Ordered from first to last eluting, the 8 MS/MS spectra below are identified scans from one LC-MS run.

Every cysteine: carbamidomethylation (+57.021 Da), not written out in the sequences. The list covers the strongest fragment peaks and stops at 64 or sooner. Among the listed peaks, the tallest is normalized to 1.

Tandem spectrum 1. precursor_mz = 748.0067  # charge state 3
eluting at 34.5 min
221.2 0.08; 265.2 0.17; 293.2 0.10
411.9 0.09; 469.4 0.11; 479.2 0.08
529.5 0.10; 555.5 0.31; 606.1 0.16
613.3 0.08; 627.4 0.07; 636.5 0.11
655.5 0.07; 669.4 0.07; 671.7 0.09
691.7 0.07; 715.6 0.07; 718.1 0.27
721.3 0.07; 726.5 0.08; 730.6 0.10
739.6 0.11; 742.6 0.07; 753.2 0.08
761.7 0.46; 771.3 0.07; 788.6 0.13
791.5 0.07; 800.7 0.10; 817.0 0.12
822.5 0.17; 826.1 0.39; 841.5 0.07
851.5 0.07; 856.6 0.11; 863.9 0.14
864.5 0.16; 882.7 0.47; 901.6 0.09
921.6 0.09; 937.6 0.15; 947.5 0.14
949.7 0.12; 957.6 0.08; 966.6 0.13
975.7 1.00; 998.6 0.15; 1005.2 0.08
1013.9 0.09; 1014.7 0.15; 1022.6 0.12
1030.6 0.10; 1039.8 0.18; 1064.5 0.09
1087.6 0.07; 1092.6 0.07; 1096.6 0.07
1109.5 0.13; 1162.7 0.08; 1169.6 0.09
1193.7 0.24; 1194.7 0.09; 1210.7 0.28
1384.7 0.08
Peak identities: 822.5 = y6; 411.9 = y6^2+; 937.6 = y7; 469.4 = y7^2+; 1109.5 = y9; 555.5 = y9^2+; 613.3 = y10^2+; 669.4 = y11^2+; 718.1 = y12^2+; 761.7 = y13^2+; 826.1 = y14^2+; 882.7 = y15^2+; 975.7 = y17^2+; 293.2 = b2; 479.2 = b4; 721.3 = b6; 739.6 = b14^2+; 863.9 = b16^2+; 1092.6 = y9-NH3; 817.0 = y14-H2O^2+; 966.6 = y17-H2O^2+; 730.6 = b14-H2O^2+; 265.2 = a2
Proposed sequence: YEGELESPLDGDDGTFRWR
Confidence: 0.99
Alternatives: none
Order taken from the database: Y1-E2, G3-E4, G11-D12, T15-F16, R17-R19

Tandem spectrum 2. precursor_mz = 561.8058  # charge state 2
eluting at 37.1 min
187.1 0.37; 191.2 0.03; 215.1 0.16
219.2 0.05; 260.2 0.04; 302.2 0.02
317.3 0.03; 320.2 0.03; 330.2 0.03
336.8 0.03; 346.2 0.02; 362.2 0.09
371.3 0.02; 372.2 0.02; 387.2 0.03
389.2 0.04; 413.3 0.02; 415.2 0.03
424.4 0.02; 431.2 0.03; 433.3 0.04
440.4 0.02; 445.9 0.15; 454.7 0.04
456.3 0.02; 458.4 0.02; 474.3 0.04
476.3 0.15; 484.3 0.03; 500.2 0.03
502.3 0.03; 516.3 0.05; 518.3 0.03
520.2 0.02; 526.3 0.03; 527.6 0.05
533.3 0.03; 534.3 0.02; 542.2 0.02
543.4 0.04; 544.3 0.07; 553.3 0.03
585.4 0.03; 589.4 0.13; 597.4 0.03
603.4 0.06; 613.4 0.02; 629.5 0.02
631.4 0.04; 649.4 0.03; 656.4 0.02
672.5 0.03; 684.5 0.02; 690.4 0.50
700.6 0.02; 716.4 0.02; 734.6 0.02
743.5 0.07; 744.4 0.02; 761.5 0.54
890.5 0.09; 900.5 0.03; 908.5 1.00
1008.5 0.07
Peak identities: 260.2 = y2; 389.2 = y3; 476.3 = y4; 589.4 = y5; 690.4 = y6; 761.5 = y7; 908.5 = y8; 454.7 = y8^2+; 215.1 = b2; 362.2 = b3; 433.3 = b4; 534.3 = b5; 371.3 = y3-H2O; 672.5 = y6-H2O; 743.5 = y7-H2O; 890.5 = y8-H2O; 445.9 = y8-H2O^2+; 415.2 = b4-H2O; 516.3 = b5-H2O; 716.4 = b7-H2O; 187.1 = a2
Proposed sequence: DVFATISELK
Confidence: 0.99
Alternatives: none
Order taken from the database: D1-V2, L9-K10

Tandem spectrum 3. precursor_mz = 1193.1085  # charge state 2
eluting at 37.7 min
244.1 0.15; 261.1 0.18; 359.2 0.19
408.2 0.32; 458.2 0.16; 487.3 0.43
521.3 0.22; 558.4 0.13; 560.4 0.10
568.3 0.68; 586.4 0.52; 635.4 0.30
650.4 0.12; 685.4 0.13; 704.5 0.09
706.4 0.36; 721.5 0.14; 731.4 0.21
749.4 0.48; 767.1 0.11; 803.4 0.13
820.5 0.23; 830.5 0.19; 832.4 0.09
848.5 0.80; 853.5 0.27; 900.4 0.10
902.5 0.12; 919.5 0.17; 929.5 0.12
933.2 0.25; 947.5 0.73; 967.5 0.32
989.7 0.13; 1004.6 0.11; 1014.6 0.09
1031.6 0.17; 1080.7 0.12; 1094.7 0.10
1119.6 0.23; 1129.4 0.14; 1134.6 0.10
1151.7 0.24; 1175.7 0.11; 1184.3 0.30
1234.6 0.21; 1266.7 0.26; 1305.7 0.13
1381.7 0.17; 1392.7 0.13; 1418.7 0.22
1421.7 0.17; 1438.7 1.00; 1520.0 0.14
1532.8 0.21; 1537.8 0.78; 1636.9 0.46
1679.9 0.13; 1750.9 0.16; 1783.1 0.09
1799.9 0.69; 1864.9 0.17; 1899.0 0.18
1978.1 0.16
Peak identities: 261.1 = y2; 408.2 = y3; 521.3 = y4; 635.4 = y5; 706.4 = y6; 853.5 = y7; 967.5 = y8; 1080.7 = y9; 1151.7 = y10; 1266.7 = y11; 1381.7 = y12; 1438.7 = y13; 1537.8 = y14; 1636.9 = y15; 1799.9 = y16; 900.4 = y16^2+; 1899.0 = y17; 1129.4 = y20^2+; 244.1 = b2; 359.2 = b3; 487.3 = b4; 586.4 = b5; 749.4 = b6; 848.5 = b7; 947.5 = b8; 1004.6 = b9; 1119.6 = b10; 560.4 = b10^2+; 1234.6 = b11; 1305.7 = b12; 1418.7 = b13; 1532.8 = b14; 767.1 = b14^2+; 1679.9 = b15; 1750.9 = b16; 1864.9 = b17; 933.2 = b17^2+; 1978.1 = b18; 989.7 = b18^2+; 1134.6 = y10-NH3; 1421.7 = y13-NH3; 568.3 = b5-H2O; 731.4 = b6-H2O; 830.5 = b7-H2O; 929.5 = b8-H2O; 558.4 = a5; 721.5 = a6; 820.5 = a7; 919.5 = a8; 1184.3 = prec-H2O^2+
Proposed sequence: KDDKVYVVGDDALNFANIFNK
Confidence: 0.99
Alternatives: none
Order taken from the database: N20-K21

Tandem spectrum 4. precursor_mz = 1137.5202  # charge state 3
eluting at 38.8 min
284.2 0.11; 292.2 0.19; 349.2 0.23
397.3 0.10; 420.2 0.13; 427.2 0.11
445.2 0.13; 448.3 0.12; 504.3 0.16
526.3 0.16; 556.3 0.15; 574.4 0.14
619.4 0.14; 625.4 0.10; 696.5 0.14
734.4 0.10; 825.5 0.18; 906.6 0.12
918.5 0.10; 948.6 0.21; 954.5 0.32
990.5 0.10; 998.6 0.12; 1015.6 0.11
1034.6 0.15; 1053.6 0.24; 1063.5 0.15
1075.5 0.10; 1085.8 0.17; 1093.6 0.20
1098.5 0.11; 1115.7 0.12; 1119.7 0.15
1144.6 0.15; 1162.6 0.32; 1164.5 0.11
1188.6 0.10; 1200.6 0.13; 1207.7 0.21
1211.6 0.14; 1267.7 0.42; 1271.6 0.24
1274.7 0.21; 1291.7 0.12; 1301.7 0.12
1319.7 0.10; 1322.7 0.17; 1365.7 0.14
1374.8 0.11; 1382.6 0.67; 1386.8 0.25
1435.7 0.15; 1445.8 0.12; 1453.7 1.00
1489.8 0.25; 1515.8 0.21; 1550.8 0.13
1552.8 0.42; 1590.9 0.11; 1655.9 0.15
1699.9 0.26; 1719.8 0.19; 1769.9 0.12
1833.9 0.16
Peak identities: 284.2 = y2; 397.3 = y3; 526.3 = y4; 625.4 = y5; 696.5 = y6; 825.5 = y7; 954.5 = y8; 1053.6 = y9; 1200.6 = y10; 1271.6 = y11; 1386.8 = y12; 1515.8 = y13; 1719.8 = y15; 1833.9 = y16; 292.2 = b2; 349.2 = b3; 448.3 = b4; 1034.6 = b10; 1319.7 = b12; 948.6 = b17^2+; 1115.7 = b11-H2O; 1301.7 = b12-H2O; 420.2 = a4; 1291.7 = a12
Proposed sequence: YQGVLGSVDDVWEENGFEDAM[+15.9949]VEEAVELHK
Confidence: 0.99
Alternatives: none
Order taken from the database: Y1-Q2, L5-D10, V11-W12, G16-F17, H29-K30

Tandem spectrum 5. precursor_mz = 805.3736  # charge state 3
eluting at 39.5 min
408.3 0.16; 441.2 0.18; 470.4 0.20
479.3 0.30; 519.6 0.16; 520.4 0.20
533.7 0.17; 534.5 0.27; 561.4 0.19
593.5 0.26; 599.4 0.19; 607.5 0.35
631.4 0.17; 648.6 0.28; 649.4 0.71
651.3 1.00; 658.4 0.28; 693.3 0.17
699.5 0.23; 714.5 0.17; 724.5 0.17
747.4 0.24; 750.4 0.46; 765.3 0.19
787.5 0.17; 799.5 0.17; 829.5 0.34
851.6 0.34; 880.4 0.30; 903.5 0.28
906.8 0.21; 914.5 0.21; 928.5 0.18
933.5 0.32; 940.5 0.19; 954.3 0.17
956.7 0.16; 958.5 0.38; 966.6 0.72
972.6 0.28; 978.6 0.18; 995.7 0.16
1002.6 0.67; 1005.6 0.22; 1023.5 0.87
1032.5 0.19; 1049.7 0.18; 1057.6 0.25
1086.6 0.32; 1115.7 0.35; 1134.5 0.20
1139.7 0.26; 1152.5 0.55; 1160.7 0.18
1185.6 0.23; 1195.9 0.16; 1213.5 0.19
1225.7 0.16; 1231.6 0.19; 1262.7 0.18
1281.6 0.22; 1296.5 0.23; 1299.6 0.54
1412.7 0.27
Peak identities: 408.3 = y3; 479.3 = y4; 651.3 = y6; 750.4 = y7; 851.6 = y8; 966.6 = y9; 1023.5 = y10; 1152.5 = y11; 1299.6 = y12; 1412.7 = y13; 693.3 = b6; 903.5 = b8; 1002.6 = b9; 1115.7 = b10; 1262.7 = b11; 1281.6 = y12-H2O; 1134.5 = b21^2+ or y11-H2O; 799.5 = prec-H2O^3+
Proposed sequence: GVDYEEPLVLFEGDTVGDACTK
Confidence: 0.99
Alternatives: none
Order taken from the database: G1-E6, P7-L8, G17-D18, C20-K22

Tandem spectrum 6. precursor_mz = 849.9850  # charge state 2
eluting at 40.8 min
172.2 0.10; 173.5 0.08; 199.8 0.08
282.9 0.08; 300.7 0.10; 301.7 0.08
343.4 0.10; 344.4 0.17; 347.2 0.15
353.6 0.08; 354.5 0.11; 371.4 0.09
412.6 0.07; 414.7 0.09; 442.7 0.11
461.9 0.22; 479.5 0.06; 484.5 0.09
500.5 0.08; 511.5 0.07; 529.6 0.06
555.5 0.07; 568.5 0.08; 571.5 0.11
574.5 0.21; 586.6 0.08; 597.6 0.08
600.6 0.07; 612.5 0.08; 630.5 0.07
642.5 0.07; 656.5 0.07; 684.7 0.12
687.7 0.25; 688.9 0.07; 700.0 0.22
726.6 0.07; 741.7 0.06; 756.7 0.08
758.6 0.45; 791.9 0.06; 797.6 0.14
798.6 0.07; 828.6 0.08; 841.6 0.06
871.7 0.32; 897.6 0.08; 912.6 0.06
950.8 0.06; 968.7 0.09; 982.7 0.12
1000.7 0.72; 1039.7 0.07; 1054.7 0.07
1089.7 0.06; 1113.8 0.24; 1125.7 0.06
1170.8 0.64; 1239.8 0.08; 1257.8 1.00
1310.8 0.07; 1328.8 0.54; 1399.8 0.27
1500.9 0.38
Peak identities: 574.5 = y6; 687.7 = y7; 758.6 = y8; 871.7 = y9; 1000.7 = y10; 1113.8 = y11; 1170.8 = y12; 1257.8 = y13; 1328.8 = y14; 1399.8 = y15; 1500.9 = y16; 371.4 = b4; 442.7 = b5; 529.6 = b6; 586.6 = b7; 828.6 = b9; 1125.7 = b12; 741.7 = y8-NH3; 982.7 = y10-H2O; 1239.8 = y13-H2O; 1310.8 = y14-H2O; 511.5 = b6-H2O; 568.5 = b7-H2O; 343.4 = a4
Proposed sequence: VVTAASGIEIALLDAAGK
Confidence: 0.99
Alternatives: none
Order taken from the database: L13-K18

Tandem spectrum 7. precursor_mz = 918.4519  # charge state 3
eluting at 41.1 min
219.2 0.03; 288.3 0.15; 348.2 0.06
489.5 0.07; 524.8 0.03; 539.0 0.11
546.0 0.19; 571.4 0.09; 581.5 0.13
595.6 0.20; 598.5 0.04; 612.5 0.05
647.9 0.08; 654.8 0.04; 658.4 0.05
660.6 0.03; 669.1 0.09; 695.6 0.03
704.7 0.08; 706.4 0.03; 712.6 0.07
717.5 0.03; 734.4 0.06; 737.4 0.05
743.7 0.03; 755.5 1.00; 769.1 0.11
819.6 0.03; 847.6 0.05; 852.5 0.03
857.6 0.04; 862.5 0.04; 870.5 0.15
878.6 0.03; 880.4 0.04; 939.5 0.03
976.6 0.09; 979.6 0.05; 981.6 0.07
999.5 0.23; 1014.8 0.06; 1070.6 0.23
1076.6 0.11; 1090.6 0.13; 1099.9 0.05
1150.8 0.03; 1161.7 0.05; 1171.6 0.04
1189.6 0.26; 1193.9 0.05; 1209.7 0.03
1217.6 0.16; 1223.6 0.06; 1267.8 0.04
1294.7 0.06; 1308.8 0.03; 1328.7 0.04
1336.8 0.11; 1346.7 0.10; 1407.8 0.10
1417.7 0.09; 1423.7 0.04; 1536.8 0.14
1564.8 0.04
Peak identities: 288.3 = y2; 571.4 = y5; 658.4 = y6; 755.5 = y7; 870.5 = y8; 999.5 = y9; 1070.6 = y10; 1217.6 = y11; 1346.7 = y12; 1417.7 = y13; 1564.8 = y14; 734.4 = b7; 847.6 = b8; 976.6 = b9; 1090.6 = b10; 546.0 = b10^2+; 1189.6 = b11; 595.6 = b11^2+; 1336.8 = b12; 669.1 = b12^2+; 1407.8 = b13; 704.7 = b13^2+; 1536.8 = b14; 769.1 = b14^2+; 737.4 = y7-H2O; 852.5 = y8-H2O; 981.6 = y9-H2O; 1328.7 = y12-H2O; 1171.6 = b11-H2O; 706.4 = a7; 819.6 = a8; 1161.7 = a11
Proposed sequence: IPTLDGHLENVFAEFAEDPSPADLR
Confidence: 0.99
Alternatives: none
Order taken from the database: I1-H7, P21-D23, L24-R25

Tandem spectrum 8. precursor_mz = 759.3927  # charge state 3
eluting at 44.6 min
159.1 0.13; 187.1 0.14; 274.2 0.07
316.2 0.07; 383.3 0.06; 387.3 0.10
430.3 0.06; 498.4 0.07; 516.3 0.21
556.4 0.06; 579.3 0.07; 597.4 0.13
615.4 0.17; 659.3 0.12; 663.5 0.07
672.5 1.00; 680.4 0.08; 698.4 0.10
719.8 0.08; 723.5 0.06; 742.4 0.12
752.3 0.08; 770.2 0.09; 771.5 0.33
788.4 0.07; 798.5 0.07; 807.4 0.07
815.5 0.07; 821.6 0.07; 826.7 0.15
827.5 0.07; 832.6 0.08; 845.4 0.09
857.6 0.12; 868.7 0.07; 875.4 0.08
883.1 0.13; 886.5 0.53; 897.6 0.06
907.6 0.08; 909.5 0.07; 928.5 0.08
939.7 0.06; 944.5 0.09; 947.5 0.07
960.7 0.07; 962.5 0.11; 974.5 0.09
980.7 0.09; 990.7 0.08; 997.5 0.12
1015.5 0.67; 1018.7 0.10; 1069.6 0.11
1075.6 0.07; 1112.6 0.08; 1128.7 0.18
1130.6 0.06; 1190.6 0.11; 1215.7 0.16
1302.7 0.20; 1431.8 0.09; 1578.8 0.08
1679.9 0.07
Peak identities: 274.2 = y2; 387.3 = y3; 516.3 = y4; 615.4 = y5; 672.5 = y6; 771.5 = y7; 886.5 = y8; 1015.5 = y9; 1128.7 = y10; 1215.7 = y11; 1302.7 = y12; 1431.8 = y13; 1578.8 = y14; 1679.9 = y15; 187.1 = b2; 316.2 = b3; 597.4 = b6; 698.4 = b7; 845.4 = b8; 974.5 = b9; 997.5 = y9-H2O; 579.3 = b6-H2O; 680.4 = b7-H2O; 1130.6 = b11-H2O; 159.1 = a2
Proposed sequence: SVEPIATFESSLEDVGVELVR
Confidence: 0.99
Alternatives: none
Order taken from the database: S1-V2, P4-A6, V20-R21

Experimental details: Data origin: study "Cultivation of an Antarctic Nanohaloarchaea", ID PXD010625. Recorded for this sample: run type: fraction series; organism: Candidatus Nanohaloarchaeum antarcticus with Halorubrum lacusprofundi (enrichment co-culture); material: cells (whole cell protein extract); extract: SDS-PAGE gel slice, in-gel trypsin digest; fraction: gel slice below 52 kDa. For digestion, trypsin was used. The instrument in this experiment was Orbitrap Fusion Lumos. Expect fragment mass errors of up to 0.5 m/z.